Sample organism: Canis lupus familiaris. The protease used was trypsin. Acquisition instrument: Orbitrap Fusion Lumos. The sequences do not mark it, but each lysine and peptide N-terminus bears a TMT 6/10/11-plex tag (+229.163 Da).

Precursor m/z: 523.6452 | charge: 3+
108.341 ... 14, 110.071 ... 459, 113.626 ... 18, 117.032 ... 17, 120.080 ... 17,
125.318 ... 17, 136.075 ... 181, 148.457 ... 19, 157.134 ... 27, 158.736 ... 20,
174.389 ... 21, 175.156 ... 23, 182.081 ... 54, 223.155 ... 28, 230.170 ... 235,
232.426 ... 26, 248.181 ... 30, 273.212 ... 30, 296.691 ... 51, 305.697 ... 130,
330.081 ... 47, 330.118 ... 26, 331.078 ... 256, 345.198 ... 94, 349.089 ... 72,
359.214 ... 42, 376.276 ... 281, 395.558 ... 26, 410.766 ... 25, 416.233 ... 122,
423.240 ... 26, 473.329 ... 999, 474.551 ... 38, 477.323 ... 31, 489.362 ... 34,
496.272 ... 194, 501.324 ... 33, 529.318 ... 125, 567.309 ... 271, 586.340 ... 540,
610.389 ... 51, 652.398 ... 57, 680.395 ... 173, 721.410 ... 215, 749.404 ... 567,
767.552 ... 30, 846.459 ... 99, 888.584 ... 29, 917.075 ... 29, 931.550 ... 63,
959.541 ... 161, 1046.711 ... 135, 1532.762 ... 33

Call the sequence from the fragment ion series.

Precursor (3+) at m/z 523.6452: neutral mass 1567.914 Da.

Start at 19.018 (water plus a proton) and follow the y series from the C-terminus:
y1 376.276: +357.258 = K(+229.16)
y2 473.329: +97.053 = P
y3 610.389: +137.060 = H
What remains between the final y ion and the whole peptide (MH+)? 958.53 = a gap, not read here

b-ion ladder, read starting at the N-terminus, from a single proton (1.007):
b1 345.198: +344.191 = D with the terminal +229.16
b2 416.233: +71.035 = A
b3 529.318: +113.085 = L/I
b4 586.340: +57.022 = G
b5 749.404: +163.064 = Y
b6 846.459: +97.055 = P
b7 959.541: +113.082 = L/I
What remains between the final b ion and the whole peptide (MH+, less water)? 591.37 = a gap, not read here

With a calculated mass of 1567.913 Da, DALGYPLHPK is the matched peptide. Note that the steps do not separate L from I.

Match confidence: very strong
Identified fragments: imm(H) (110.071), imm(Y) (136.075), cleaved tag (230.170), y3^2 (305.697), b1 (345.198), y1 (376.276), y5^2 (410.766), b2 (416.233), y2 (473.329), a3 (501.324), b3 (529.318), b4 (586.340), y3 (610.389), a5 (721.410), b5 (749.404), b6 (846.459), a7 (931.550), b7 (959.541)